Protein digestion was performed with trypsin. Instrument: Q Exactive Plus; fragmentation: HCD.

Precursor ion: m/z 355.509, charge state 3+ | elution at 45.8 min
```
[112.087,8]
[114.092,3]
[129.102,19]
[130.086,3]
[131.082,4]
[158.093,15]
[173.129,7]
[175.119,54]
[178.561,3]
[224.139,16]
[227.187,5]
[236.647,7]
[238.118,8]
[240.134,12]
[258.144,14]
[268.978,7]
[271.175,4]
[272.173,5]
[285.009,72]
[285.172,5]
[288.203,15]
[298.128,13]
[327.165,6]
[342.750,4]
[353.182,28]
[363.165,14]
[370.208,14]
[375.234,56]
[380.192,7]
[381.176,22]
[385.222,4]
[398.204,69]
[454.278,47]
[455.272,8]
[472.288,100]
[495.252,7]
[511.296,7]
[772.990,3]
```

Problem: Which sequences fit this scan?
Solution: KES[Phospho]APPSLR
Est. probability: 0.99

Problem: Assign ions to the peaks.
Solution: 472.288 y4; 398.204 b4-98; 375.234 y3; 175.119 y1; 454.278 y4-18; 353.182 int APPS; 158.093 y1-17; 288.203 y2; 258.144 b2; 240.134 b2-18; 112.087 immonium R-17; 236.647 y4(2+); 495.252 b5-98; 327.165 b3-98; 285.172 y5(2+); 271.175 y2-17

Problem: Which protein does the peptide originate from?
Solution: Histone deacetylase 7 (HDAC7, Q8WUI4), residues 179 to 187.

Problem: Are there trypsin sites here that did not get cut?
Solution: The enzyme failed to cut after K1, giving a count of 1.

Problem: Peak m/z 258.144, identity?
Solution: m/z 258.144 is identified as b2, representing the first 2 residues (KE), charge 1+.

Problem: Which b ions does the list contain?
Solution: b2.